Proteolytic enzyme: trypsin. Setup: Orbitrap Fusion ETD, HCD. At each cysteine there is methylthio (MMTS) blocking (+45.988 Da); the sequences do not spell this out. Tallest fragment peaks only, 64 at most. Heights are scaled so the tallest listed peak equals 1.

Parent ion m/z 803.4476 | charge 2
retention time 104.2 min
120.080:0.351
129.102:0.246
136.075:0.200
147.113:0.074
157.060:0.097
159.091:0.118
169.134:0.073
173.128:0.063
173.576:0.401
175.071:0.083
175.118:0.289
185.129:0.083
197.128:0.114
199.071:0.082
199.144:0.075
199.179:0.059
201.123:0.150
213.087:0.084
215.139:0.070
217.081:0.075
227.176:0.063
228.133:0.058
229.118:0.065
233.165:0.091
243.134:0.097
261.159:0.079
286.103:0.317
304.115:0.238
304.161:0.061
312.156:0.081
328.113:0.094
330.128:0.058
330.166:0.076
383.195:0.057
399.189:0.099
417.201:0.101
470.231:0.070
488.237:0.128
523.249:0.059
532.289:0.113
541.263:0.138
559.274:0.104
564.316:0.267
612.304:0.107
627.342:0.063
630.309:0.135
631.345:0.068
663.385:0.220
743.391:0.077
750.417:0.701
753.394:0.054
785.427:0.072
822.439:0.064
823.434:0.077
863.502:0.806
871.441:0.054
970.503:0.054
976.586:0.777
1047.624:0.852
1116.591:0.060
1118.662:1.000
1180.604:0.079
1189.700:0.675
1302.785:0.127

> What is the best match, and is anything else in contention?
SSELAAALLSVFLER (prob. 0.99)

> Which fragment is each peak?
175.118 y1, 304.161 y2, 564.316 y4, 663.385 y5, 750.417 y6, 863.502 y7, 976.586 y8, 1047.624 y9, 1118.662 y10, 1189.700 y11, 1302.785 y12, 175.071 b2, 304.115 b3, 417.201 b4, 488.237 b5, 559.274 b6, 630.309 b7, 743.391 b8, 157.060 b2-H2O, 286.103 b3-H2O, 399.189 b4-H2O, 470.231 b5-H2O, 541.263 b6-H2O, 612.304 b7-H2O, 173.128 internal LS-CO, 185.129 internal LA, 199.071 internal SE-H2O, 199.179 internal LL-CO, 201.123 internal LS, 215.139 internal EL-CO, 217.081 internal SE, 227.176 internal LL, 233.165 internal FL-CO, 243.134 internal EL, 261.159 internal FL, 312.156 internal SEL-H2O, 330.166 internal SEL, 120.080 immonium F

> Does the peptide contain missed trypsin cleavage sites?
Missed sites: 0.

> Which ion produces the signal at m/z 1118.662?
m/z 1118.662: y10, the last 10 residues (AALLSVFLER), charge 1+.

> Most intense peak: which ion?
At m/z 1118.662: y10, corresponding to the last 10 residues (AALLSVFLER), charge 1+.